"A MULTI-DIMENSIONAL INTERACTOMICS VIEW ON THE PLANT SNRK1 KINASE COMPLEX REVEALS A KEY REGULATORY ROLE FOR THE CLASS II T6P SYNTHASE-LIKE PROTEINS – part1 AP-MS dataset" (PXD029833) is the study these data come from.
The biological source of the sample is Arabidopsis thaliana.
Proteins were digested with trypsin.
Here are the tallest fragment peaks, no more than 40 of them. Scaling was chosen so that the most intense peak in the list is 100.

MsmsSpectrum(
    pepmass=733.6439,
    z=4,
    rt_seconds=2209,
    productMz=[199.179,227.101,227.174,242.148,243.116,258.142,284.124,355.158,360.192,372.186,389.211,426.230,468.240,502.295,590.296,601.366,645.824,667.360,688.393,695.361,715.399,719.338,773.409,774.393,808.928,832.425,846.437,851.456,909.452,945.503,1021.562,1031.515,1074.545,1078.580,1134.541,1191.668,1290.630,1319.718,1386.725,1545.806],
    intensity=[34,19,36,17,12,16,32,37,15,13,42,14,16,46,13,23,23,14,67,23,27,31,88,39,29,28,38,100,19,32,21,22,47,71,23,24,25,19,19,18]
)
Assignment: LLEPVYMVEIQAPEGALGGIYSVLNQK
Estimated confidence: firm, 99%
Elemental formula: C134H215N31O40S; Calculated mass: 2930.5463 Da; Mass error: +0.1 ppm; Share of listed intensity explained: 81%; Cleavages seen: 16 of 26; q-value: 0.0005; Measured neutral mass: 2930.546 Da; Order not shown by the fragments: E3-Y6, I10-Q11, P13-E14, G15-A16, G19-I20, N25-K27
Identified fragments: y3 = 389.211; y4 = 502.295; y5 = 601.366; y6 = 688.393; y7 = 851.456; y7^2 = 426.230; y9 = 1021.562; y10 = 1078.580; y11 = 1191.668; y13 = 1319.718; y15 = 1545.806; y15^2 = 773.409; y16^2 = 808.928; b2 = 227.174; b6 = 715.399; b7 = 846.437; b8 = 945.503; b9 = 1074.545; b12 = 1386.725; y2-17 = 258.142; y3-17 = 372.186; a2 = 199.179; internal EP = 227.101; internal IQ = 242.148; internal PEG = 284.124; internal APEG = 355.158; internal PVY = 360.192; internal PEGAL = 468.240; internal PVYMV = 590.296; internal PVYMVE = 719.338